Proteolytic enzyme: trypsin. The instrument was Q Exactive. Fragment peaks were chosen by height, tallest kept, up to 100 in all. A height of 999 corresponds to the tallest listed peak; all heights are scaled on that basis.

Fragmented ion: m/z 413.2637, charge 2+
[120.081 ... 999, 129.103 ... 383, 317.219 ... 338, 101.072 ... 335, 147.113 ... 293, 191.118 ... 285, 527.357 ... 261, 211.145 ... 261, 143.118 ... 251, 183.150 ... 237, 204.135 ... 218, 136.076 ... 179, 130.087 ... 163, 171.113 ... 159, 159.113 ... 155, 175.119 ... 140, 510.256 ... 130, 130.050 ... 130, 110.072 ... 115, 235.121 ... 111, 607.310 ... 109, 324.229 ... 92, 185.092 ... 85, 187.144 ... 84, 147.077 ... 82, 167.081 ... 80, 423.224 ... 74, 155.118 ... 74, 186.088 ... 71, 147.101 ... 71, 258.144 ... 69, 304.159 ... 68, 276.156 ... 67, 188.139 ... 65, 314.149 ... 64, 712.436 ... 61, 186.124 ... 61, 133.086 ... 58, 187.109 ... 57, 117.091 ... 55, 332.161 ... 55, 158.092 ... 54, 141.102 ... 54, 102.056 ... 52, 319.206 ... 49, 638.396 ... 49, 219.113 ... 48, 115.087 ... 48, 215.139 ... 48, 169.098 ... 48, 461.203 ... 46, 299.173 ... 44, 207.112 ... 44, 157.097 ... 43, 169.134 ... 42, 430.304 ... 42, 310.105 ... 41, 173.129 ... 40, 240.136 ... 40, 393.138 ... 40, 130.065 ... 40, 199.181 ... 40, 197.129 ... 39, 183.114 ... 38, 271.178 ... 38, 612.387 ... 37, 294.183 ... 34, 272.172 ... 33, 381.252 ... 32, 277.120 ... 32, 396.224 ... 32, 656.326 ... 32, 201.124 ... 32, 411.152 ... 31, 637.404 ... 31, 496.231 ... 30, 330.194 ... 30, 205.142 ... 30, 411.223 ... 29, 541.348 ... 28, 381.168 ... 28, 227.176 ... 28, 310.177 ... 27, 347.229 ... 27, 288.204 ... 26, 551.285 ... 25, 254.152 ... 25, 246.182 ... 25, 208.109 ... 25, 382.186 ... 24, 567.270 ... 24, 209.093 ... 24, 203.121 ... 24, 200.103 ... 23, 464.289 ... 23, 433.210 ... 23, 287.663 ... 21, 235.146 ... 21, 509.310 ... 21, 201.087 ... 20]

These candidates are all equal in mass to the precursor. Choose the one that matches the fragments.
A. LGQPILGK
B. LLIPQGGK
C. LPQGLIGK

A
b and y ions with a match: 10 for A, 4 for B and 8 for C.

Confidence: almost certain
Fragment matches: y1 147.113 | y2 204.135 | y3 317.219 | y4 430.304 | y5 527.357 | y7 712.436 | b2 171.113 | b3 299.173 | b4 396.224 | b5 509.310 | y1-H2O 129.103 | y1-NH3 130.087 | y2-H2O 186.124 | y2-NH3 187.109 | a2 143.118 | a3 271.178 | internal-PIL 324.229 | internal-PILG 381.252 | imm(Q) 101.072